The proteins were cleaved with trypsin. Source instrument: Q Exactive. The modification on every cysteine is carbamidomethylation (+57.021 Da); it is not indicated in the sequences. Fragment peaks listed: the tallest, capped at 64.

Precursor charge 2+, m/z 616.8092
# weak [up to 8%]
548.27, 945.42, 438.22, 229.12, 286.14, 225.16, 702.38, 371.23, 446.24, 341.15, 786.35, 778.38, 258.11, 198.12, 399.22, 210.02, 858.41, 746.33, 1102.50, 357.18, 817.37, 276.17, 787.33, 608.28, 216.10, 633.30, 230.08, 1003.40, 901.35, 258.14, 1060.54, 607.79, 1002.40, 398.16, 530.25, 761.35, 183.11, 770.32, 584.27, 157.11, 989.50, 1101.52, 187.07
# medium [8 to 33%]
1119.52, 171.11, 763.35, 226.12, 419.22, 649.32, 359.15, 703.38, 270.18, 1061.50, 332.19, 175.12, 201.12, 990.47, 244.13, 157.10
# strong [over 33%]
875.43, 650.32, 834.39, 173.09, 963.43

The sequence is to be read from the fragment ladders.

From precursor m/z 616.8092 and charge 2+, the neutral mass comes to 1231.604 Da.

Reading from the C-terminal end, the y series starts at water plus a proton (19.018):
y(n) 332.19: +313.17 = residues left unassigned
y(n) 419.22: +87.03 = S
y(n) 548.27: +129.05 = E
y(n) 649.32: +101.05 = T
y(n) 763.35: +114.03 = N
y(n) 834.39: +71.04 = A
y(n) 963.43: +129.04 = E
y(n) 1119.52: +156.09 = a gap (could be R, or G + V, in either order)
The gap from the last y ion to the whole peptide (MH+) is 113.09, which corresponds to L/I

b ladder, read from the N-terminal end, beginning with a proton (1.007):
b2 171.11: +170.10 = a gap (could be A + V, or G + L/I, in either order)
b3 270.18: +99.07 = V
b4 399.22: +129.04 = E

Across the two ladders, b 171.11 to the complement of y 1119.52: 57.01 = G

Putting the steps together: LGVEANTES<313.17>. This is not a full sequence. L = Leu or Ile.

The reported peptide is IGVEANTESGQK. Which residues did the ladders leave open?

313.17 = GQK (calculated 313.175)
Total: 1231.604 Da calculated, 1231.604 Da from the precursor.

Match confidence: 99%
Marked peaks: 171.11 = b2; 258.14 = y2-NH3; 270.18 = b3; 286.14 = int GVE; 332.19 = y3; 357.18 = int GVEA; 371.23 = a4; 399.22 = b4; 419.22 = y4; 530.25 = y5-H2O; 548.27 = y5; 649.32 = y6; 746.33 = y7-NH3; 763.35 = y7; 817.37 = y8-NH3; 834.39 = y8; 945.42 = y9-H2O; 963.43 = y9; 1101.52 = y11-H2O; 1102.50 = y11-NH3; 1119.52 = y11